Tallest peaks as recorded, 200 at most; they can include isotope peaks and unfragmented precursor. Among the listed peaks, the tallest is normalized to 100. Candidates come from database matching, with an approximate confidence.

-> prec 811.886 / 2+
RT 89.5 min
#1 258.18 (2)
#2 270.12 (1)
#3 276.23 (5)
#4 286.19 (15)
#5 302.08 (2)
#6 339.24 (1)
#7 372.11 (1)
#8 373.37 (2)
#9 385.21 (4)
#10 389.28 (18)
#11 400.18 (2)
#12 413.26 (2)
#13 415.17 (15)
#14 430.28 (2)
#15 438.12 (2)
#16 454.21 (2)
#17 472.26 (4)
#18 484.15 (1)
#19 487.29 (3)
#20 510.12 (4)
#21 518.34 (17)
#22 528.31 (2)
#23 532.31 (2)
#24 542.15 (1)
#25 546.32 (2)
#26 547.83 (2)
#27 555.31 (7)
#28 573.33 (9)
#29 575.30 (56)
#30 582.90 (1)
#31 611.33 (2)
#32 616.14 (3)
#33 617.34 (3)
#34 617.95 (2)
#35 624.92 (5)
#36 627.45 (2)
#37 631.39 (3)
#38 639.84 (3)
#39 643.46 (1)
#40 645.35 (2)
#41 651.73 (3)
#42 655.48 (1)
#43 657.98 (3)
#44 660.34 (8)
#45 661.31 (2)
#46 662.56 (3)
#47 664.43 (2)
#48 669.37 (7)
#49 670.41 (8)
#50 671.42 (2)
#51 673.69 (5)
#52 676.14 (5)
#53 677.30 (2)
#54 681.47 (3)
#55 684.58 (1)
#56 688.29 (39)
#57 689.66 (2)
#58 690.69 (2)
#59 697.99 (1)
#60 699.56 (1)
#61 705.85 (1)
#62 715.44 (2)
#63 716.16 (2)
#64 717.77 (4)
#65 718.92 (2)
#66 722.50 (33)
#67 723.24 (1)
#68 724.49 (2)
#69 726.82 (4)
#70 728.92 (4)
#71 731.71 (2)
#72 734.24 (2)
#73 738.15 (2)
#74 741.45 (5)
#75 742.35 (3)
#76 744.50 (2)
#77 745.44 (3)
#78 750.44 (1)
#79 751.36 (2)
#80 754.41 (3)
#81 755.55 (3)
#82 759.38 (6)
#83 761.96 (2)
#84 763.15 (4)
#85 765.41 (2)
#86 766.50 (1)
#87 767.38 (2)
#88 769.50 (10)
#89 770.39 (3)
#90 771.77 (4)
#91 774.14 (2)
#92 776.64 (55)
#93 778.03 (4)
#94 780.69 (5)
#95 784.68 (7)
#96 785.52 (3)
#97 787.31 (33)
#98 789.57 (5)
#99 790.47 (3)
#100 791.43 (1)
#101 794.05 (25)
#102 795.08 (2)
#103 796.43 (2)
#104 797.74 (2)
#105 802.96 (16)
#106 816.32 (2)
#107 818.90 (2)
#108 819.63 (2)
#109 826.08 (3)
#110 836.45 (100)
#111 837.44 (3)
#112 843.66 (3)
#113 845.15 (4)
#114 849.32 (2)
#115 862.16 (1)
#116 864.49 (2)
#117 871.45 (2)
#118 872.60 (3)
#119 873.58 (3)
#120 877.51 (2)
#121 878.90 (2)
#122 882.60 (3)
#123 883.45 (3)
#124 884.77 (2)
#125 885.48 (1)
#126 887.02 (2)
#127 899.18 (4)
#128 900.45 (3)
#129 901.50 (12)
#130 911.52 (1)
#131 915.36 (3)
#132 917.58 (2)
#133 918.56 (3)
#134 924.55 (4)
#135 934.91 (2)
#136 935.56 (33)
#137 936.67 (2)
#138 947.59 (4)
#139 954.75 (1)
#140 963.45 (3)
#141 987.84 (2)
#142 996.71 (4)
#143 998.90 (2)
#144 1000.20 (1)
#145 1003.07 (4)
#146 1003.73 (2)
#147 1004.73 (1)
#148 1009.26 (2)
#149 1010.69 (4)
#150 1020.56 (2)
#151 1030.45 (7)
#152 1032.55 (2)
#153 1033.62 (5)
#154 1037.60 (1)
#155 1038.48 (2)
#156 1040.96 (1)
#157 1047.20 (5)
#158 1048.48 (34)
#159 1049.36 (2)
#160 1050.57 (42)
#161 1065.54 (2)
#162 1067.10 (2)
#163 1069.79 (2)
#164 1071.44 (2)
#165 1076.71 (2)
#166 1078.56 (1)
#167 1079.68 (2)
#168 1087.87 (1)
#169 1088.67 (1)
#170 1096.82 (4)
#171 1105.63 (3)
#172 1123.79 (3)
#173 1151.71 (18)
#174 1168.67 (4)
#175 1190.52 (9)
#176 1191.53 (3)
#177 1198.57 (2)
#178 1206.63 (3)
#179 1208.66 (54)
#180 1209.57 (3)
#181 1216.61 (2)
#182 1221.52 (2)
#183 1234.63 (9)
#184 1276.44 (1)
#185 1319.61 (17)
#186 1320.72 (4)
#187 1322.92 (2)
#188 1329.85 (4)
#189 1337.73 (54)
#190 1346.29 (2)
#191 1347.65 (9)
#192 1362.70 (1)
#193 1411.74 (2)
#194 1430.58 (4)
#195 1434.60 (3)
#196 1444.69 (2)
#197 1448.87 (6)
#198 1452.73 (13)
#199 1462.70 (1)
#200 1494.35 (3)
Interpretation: (cam)-IDEGTDVNFGELTR (highly likely)
PTMs: carbamidomethylation on the N-terminus; Bond coverage: 12 of 13; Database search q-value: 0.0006; Residues the ladder does not order: T13-R14
Identified fragments: 276.23 y2 | 286.19 b2 | 389.28 y3 | 415.17 b3 | 472.26 b4 | 518.34 y4 | 555.31 b5-H2O | 573.33 b5 | 575.30 y5 | 670.41 b6-H2O | 671.42 b6-H2O 13C | 688.29 b6 | 722.50 y6 | 769.50 b7-H2O | 770.39 b7-H2O 13C | 787.31 b7 | 802.96 precursor-H2O++ | 836.45 y7 | 837.44 y7 13C | 883.45 b8-H2O | 901.50 b8 | 918.56 y8-NH3 | 935.56 y8 | 936.67 y8 13C | 1030.45 b9-H2O | 1032.55 y9-H2O | 1048.48 b9 | 1049.36 b9 13C | 1050.57 y9 | 1151.71 y10 | 1208.66 y11 | 1209.57 y11 13C | 1234.63 b11 | 1319.61 y12-H2O or a12 | 1337.73 y12 | 1347.65 b12 | 1452.73 y13

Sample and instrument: The sample was obtained from Staphylococcus aureus subsp. aureus str. Newman. Recorded for this sample: strain: Newman; material: cells; medium: chemically defined medium without methionine; treatment: methionine addition after methionine deprivation; dose: 10 mM methionine; time: 240 min after methionine addition; method: Orbitrap Elite, label-free. The digestion used trypsin. Dissociation method: CID. Fragment tolerance: 0.5 m/z.